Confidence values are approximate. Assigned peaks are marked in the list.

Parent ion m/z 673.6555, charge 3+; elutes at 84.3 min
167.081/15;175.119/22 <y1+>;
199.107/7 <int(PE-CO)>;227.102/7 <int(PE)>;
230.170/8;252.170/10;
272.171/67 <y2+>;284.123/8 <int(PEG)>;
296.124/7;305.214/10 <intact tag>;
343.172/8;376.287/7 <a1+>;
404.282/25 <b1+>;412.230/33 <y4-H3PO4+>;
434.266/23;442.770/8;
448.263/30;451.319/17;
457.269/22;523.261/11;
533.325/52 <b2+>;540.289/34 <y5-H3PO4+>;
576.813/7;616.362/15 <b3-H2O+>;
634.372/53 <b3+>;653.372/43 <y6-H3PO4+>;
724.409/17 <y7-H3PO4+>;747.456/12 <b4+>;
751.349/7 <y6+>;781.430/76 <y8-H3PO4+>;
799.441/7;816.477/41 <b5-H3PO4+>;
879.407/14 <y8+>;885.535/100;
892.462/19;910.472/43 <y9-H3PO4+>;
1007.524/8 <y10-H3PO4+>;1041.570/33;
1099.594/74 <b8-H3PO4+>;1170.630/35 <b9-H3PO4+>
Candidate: [TMTpro]-VETLS[Phospho]PEGALQAS[Phospho]PR
Chance of being right: 0.99
Modified residues: a TMTpro tag on the N-terminus, phosphorylation on S5 and phosphorylation on S13
Formula: C74[13C]7H138N20[15N]2O33P2
Explained intensity: 69%
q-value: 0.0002

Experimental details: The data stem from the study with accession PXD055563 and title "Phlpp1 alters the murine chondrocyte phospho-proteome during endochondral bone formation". Organism of origin: Mus musculus. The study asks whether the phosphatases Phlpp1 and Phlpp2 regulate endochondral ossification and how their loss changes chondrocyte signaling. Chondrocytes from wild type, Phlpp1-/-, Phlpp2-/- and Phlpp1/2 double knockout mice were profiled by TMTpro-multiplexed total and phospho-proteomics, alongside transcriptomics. Experimental condition: material: chondrocytes; extract: phosphopeptide enriched (Fe-NTA); fraction: 08. Peptides were produced with trypsin as the protease. Which instrument? Orbitrap Fusion Lumos.